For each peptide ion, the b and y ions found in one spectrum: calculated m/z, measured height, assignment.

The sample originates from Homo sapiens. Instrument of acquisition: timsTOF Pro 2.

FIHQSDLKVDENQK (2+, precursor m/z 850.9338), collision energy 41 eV
[
389.214 -> 61 y3
398.219 -> 57 b3
518.257 -> 52 y4
526.277 -> 48 b4
613.309 -> 54 b5
633.284 -> 22 y5
728.336 -> 43 b6
732.352 -> 22 y6
841.420 -> 22 b7
1175.590 -> 28 y10
1183.611 -> 26 b10
1303.649 -> 100 y11
1312.653 -> 54 b11
1440.708 -> 87 y12
]

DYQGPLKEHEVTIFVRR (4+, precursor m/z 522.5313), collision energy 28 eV
[
445.782 -> 57 y7++
510.303 -> 73 y8++
577.357 -> 86 y4
578.833 -> 85 y9++
643.354 -> 63 y10++
707.402 -> 55 y11++
763.944 -> 72 y12++
840.981 -> 100 y14++
]

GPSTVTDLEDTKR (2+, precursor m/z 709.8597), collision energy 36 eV
[
343.161 -> 62 b4
404.262 -> 100 y3
519.289 -> 44 y4
543.277 -> 65 b6
658.304 -> 95 b7
761.415 -> 49 y6
771.388 -> 85 b8
876.442 -> 20 y7
977.490 -> 20 y8
1076.558 -> 84 y9
1177.606 -> 69 y10
1264.638 -> 42 y11
]

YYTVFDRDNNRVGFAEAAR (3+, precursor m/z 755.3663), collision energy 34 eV
[
317.193 -> 100 y3
428.182 -> 71 b3
602.813 -> 93 y11++
660.326 -> 33 y12++
721.363 -> 14 y7
820.431 -> 58 y8
974.453 -> 19 b16++
1060.473 -> 57 b8
]

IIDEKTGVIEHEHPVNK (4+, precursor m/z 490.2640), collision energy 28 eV
[
261.156 -> 46 y2
342.202 -> 59 b3
428.742 -> 98 b8++
430.722 -> 81 y7++
457.277 -> 51 y4
495.244 -> 100 y8++
551.786 -> 28 y9++
594.336 -> 26 y5
629.831 -> 14 y11++
680.354 -> 42 y12++
700.388 -> 67 b6
723.378 -> 47 y6
860.437 -> 78 y7
866.437 -> 48 y15++
]

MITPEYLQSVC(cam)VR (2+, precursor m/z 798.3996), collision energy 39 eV
[
245.132 -> 36 b2
346.180 -> 64 b3
434.218 -> 16 y3
443.232 -> 16 b4
533.286 -> 67 y4
620.318 -> 36 y5
748.377 -> 52 y6
861.461 -> 100 y7
976.481 -> 22 b8
1024.524 -> 67 y8
1153.567 -> 39 y9
1250.620 -> 36 y10
1351.667 -> 33 y11
]

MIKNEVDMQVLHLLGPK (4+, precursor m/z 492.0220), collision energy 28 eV
[
244.166 -> 81 y2
301.187 -> 100 y3
332.711 -> 67 y6++
414.271 -> 46 y4
487.270 -> 13 b4
527.355 -> 26 y5
616.312 -> 30 b5
625.850 -> 45 y11++
664.414 -> 96 y6
715.381 -> 42 b6
777.498 -> 39 y7
830.408 -> 52 b7
1004.625 -> 42 y9
1135.666 -> 25 y10
1349.761 -> 15 y12
]

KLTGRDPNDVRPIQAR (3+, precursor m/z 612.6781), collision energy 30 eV
[
292.679 -> 11 y5++
336.195 -> 36 b6++
370.730 -> 29 y6++
420.264 -> 100 y7++
487.299 -> 15 y4
499.257 -> 3 b9++
534.799 -> 16 y9++
583.325 -> 44 y10++
584.352 -> 25 y5
626.841 -> 13 b11++
671.383 -> 38 b6
740.453 -> 9 y6
795.939 -> 20 b14++
831.458 -> 16 b15++
854.466 -> 9 y15++
997.506 -> 43 b9
]

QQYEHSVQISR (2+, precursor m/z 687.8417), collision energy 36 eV
[
257.124 -> 62 b2
262.151 -> 59 y2
689.394 -> 100 y6
826.453 -> 62 y7
955.496 -> 38 y8
1118.559 -> 72 y9
]

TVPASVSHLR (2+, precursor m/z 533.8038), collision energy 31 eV
[
425.262 -> 49 y3
512.294 -> 79 y4
611.362 -> 40 y5
698.394 -> 100 y6
769.432 -> 17 y7
866.484 -> 43 y8
]

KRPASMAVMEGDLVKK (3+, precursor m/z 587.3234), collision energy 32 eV
[
275.208 -> 83 y2
285.203 -> 38 b2
336.187 -> 40 b6++
371.705 -> 52 b7++
374.276 -> 42 y3
394.729 -> 34 y7++
421.239 -> 50 b8++
453.293 -> 36 b4
460.250 -> 40 y8++
487.360 -> 33 y4
509.784 -> 65 y9++
540.325 -> 8 b5
551.281 -> 62 b10++
602.387 -> 9 y5
637.305 -> 22 b12++
654.339 -> 9 y12++
659.409 -> 75 y6
671.366 -> 26 b6
742.403 -> 100 b7
743.381 -> 44 b14++
788.451 -> 38 y7
841.471 -> 36 b8
919.492 -> 78 y8
1018.560 -> 27 y9
1089.597 -> 22 y10
]

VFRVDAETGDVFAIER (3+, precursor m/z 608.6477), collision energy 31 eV
[
318.179 -> 7 y5++
403.245 -> 15 b3
417.246 -> 35 y3
459.738 -> 9 b8++
488.283 -> 37 y4
545.762 -> 12 b10++
595.296 -> 22 b11++
617.341 -> 15 b5
635.351 -> 100 y5
688.378 -> 32 b6
711.349 -> 15 y13++
734.420 -> 28 y6
817.420 -> 40 b7
849.446 -> 17 y7
862.934 -> 12 y15++
906.468 -> 7 y8
1007.516 -> 3 y9
1090.516 -> 30 b10
1189.585 -> 3 b11
1407.690 -> 10 b13
]